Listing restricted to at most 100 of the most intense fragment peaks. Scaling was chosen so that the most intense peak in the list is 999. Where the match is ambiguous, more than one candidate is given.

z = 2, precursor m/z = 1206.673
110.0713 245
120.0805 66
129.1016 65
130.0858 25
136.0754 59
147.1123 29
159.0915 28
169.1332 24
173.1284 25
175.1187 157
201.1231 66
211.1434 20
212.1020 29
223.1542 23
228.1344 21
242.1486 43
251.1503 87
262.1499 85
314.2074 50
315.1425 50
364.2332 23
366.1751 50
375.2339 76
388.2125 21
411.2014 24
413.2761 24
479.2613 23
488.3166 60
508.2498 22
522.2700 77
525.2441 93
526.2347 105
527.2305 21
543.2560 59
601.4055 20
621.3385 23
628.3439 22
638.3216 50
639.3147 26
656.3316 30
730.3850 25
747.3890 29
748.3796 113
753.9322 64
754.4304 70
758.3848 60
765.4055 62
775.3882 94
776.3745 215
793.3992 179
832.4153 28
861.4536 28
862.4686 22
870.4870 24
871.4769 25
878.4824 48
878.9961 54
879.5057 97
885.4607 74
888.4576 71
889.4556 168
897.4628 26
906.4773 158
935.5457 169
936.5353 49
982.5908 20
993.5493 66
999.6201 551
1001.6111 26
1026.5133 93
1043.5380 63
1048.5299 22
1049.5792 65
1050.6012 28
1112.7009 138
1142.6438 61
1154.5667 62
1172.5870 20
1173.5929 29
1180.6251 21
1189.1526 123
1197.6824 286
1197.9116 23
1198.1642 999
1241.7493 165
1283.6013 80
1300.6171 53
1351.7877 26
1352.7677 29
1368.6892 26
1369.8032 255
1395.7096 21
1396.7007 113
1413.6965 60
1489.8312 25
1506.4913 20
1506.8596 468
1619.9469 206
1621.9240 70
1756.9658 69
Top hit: QWLDLHLHQEIPTSLLILSR, probability 99%
Elemental formula: C111H178N30O30 | Calculated mass: 2411.3325 Da | Explained intensity: 80% | Bond coverage: 15 of 19 | Source protein: Mitochondrial proton/calcium exchanger protein (LETM1, O95202) | Protein positions: 400-419 | Protein's organism: Homo sapiens | Observed mass: 2411.331 Da | Residues whose order the peaks leave open: L3-D4, P12-L15
Labelled peaks: 110.0713 is imm H, 159.0915 is imm W, 173.1284 is internal SL-28, 175.1187 is y1, 201.1231 is internal SL, 211.1434 is internal IP, 223.1542 is internal LH-28, 251.1503 is internal LH, 262.1499 is y2, 314.2074 is internal SLL, 315.1425 is b2, 364.2332 is internal LHL, 366.1751 is internal DLH, 375.2339 is y3, 411.2014 is b3-17, 479.2613 is internal LDLH, 488.3166 is y4, 508.2498 is internal LHQE, 525.2441 is b4-18, 526.2347 is b4-17, 543.2560 is b4, 601.4055 is y5, 628.3439 is a5, 638.3216 is b5-18, 639.3147 is b5-17, 656.3316 is b5, 747.3890 is b12-17^2, 753.9322 is y13^2, 754.4304 is y13^2 iso1, 765.4055 is a6, 775.3882 is b6-18, 776.3745 is b6-17, 793.3992 is b6, 870.4870 is y15-17^2, 878.4824 is a7, 878.9961 is y15^2, 879.5057 is y15^2 iso1, 888.4576 is b7-18, 889.4556 is b7-17, 897.4628 is b15-18^2, 906.4773 is b7, 935.5457 is y16^2, 982.5908 is y9-17, 999.6201 is y9, 1026.5133 is b8-17, 1043.5380 is b8, 1112.7009 is y10, 1142.6438 is y19^2, 1154.5667 is b9-17, 1197.6824 is precursor-18^2, 1198.1642 is precursor-17^2, 1241.7493 is y11, 1283.6013 is b10-17, 1351.7877 is y12-18, 1352.7677 is y12-17, 1369.8032 is y12, 1395.7096 is b11-18, 1396.7007 is b11-17, 1489.8312 is y13-17, 1506.8596 is y13, 1619.9469 is y14

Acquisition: Material from Homo sapiens was analysed. The sample: run type: fraction series; strain: MHCC97H; material: cells; health: hepatocellular carcinoma; method: Q Exactive, data-dependent LC-MS/MS. The fragmentation method was HCD.